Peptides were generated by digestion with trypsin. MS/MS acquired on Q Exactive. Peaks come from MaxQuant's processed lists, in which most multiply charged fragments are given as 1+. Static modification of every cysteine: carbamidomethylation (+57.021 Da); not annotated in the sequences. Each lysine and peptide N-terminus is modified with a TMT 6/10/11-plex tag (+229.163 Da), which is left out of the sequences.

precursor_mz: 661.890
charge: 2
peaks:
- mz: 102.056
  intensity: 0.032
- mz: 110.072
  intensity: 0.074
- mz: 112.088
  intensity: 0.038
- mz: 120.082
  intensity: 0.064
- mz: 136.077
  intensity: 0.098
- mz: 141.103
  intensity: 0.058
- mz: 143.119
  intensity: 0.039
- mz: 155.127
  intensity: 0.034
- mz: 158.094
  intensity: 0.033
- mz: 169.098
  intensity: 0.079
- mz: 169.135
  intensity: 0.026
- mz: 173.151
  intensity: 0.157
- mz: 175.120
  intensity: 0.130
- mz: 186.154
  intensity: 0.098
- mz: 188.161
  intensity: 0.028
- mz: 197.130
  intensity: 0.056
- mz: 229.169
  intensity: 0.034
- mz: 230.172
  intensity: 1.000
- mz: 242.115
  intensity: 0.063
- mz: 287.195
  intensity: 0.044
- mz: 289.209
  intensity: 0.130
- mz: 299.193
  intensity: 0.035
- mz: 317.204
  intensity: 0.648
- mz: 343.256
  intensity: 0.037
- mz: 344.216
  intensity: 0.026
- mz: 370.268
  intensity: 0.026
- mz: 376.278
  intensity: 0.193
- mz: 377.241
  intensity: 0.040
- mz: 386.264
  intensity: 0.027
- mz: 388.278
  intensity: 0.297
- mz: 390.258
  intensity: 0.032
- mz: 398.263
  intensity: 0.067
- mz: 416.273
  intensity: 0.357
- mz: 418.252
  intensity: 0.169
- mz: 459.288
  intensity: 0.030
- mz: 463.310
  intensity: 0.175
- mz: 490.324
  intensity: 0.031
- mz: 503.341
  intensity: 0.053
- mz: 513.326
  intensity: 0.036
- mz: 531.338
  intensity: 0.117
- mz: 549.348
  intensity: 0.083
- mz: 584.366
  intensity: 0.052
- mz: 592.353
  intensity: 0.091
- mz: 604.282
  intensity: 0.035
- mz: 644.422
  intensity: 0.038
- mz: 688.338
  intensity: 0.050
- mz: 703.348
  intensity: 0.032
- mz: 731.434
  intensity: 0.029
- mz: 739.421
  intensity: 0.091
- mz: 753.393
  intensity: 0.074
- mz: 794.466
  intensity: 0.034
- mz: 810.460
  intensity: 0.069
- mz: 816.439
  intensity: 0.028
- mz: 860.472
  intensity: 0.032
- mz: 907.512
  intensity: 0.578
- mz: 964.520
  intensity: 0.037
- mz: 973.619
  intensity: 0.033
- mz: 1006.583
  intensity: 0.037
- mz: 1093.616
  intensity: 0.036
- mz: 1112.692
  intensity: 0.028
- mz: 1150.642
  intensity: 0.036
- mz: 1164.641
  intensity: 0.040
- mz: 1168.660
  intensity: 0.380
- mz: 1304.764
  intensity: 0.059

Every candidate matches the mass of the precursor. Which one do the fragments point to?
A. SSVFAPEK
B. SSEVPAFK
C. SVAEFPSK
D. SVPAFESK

D, sequence SVPAFESK.

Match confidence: 99%
Labelled peaks:
  230.172 cleaved tag
  317.204 b1
  907.512 y6
  416.273 b2
  388.278 a2
  376.278 y1
  463.310 y2
  289.209 a1
  592.353 y3
  739.421 y4
  169.098 int PA
  810.460 y5
  398.263 b2-H2O
  120.082 imm(F)
  141.103 int PA-CO
  197.130 int VP
  584.366 b4
  1006.583 y7
  513.326 b3
  860.472 b6
  102.056 imm(E)
  731.434 b5
  169.135 int VP-CO